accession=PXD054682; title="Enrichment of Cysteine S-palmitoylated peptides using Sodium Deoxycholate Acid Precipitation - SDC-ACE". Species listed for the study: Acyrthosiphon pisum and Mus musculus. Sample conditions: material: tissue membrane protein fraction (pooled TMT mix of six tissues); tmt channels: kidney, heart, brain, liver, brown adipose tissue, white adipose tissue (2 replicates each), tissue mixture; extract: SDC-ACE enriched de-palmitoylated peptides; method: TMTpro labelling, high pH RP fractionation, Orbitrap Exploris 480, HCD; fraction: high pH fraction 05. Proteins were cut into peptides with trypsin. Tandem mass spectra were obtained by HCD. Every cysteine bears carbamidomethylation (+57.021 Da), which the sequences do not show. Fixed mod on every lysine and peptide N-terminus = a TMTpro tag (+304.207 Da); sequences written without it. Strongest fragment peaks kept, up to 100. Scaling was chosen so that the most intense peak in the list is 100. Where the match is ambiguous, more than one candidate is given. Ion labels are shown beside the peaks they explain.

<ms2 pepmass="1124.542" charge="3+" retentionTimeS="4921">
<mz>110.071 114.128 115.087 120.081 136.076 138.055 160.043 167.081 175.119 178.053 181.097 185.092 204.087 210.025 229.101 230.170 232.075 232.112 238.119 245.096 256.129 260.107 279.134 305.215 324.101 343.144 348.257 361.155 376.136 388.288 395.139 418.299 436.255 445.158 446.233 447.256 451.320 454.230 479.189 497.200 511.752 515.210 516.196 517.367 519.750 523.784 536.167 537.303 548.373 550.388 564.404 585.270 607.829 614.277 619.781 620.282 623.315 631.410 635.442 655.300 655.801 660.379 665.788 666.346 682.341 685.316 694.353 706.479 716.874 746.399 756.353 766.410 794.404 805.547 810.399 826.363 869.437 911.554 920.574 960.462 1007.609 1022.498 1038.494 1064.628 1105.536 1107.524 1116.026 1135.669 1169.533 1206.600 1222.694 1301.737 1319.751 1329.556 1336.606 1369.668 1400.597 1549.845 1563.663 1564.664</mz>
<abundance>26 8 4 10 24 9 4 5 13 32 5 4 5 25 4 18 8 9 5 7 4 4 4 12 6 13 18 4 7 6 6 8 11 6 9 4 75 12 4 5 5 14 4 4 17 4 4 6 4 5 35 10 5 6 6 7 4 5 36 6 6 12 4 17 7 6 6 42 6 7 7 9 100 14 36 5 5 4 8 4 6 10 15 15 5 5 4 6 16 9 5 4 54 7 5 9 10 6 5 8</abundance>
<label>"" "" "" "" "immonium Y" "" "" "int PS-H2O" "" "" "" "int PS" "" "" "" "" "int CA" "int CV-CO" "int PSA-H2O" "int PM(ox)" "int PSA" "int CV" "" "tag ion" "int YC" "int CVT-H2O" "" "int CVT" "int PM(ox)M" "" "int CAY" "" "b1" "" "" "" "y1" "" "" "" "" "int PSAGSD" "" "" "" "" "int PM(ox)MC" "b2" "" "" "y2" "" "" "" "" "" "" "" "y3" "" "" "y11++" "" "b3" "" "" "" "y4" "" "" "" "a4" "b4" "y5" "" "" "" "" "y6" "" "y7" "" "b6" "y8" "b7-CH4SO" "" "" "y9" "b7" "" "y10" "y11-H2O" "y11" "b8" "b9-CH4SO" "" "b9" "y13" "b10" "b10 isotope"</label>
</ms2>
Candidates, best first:
  MTEQPM(ox)MCAYCVTEPSAGSDVAAIK | 80%
  MTEQPMM(ox)CAYCVTEPSAGSDVAAIK | 15%
Localization is not certain.
Source protein: Medium-chain specific acyl-CoA dehydrogenase, mitochondrial (Acadm, P45952)
Location: 149-173